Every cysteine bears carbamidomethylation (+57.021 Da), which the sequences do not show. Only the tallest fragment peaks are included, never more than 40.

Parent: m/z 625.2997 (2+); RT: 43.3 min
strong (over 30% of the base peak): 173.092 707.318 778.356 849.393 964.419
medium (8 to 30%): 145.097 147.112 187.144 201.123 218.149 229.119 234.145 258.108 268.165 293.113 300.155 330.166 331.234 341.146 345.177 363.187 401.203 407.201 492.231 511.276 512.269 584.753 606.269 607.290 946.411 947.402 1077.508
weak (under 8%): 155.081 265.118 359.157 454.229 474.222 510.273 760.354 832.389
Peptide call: ATIDAATNEESK - 99%
PTMs: none; Formula: C50H84N14O23; Mass error: +1.2 ppm; Backbone bonds with an ion: 10 of 11; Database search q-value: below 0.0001; Measured neutral mass: 1248.585 Da
Ion assignments: y1 147.112, y2 234.145, y3 363.187, y4 492.231, y5 606.269, y6 707.318, y7 778.356, y8 849.393, y9 964.419, y10 1077.508, b2 173.092, b4 401.203, y3-H2O 345.177, y4-H2O 474.222, y7-H2O 760.354, y9-H2O 946.411, y9-NH3 947.402, b2-H2O 155.081, b3-H2O 268.165, b5-H2O 454.229, a2 145.097, internal-ID-CO 201.123, internal-ID 229.119, internal-DAA 258.108, internal-IDA 300.155, internal-TID 330.166, internal-DAAT 359.157

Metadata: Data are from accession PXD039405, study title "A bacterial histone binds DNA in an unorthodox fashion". The sample was digested using trypsin. Fragmentation type: HCD.